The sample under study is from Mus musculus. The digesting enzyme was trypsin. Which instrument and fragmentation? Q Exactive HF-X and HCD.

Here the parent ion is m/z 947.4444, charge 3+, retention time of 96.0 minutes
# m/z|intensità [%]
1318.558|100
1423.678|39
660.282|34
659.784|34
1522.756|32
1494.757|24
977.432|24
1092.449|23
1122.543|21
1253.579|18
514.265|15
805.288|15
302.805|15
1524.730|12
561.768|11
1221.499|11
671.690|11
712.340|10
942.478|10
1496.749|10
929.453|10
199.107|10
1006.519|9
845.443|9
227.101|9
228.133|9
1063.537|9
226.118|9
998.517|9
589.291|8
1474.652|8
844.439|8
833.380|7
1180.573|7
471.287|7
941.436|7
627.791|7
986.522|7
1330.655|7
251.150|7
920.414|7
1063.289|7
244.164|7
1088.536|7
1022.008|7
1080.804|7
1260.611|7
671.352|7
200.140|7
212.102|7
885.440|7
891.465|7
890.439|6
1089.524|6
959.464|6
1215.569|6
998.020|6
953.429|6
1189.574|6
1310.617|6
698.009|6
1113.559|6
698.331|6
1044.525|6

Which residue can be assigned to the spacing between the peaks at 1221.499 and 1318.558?
The separation is 97.059, consistent with proline (P) at residue mass 97.053.

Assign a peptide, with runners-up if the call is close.
YGPARLWYDMLGVPEDGSGFDYGFK - fairly confident

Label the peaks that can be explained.
y4 514.265
y7 833.380
y8 920.414
y9 977.432
y10 1092.449
y11 1221.499
y12 1318.558
y12 2+ 659.784
y14 1474.652
y23 2+ 1310.617
b7 844.439
b9 1122.543
b9 2+ 561.768
b10 1253.579
b12 1423.678
b12 2+ 712.340
b13 1522.756
a13 1494.757
precursor-H2O 3+ 941.436
internal PE-CO 199.107
internal GPA 226.118
internal PE 227.101
y12 2+ isotope 660.282

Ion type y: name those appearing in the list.
y4, y7, y8, y9, y10, y11, y12, y14 and y23.

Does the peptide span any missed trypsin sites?
1 (after R5).

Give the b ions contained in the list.
b7, b9, b10, b12 and b13.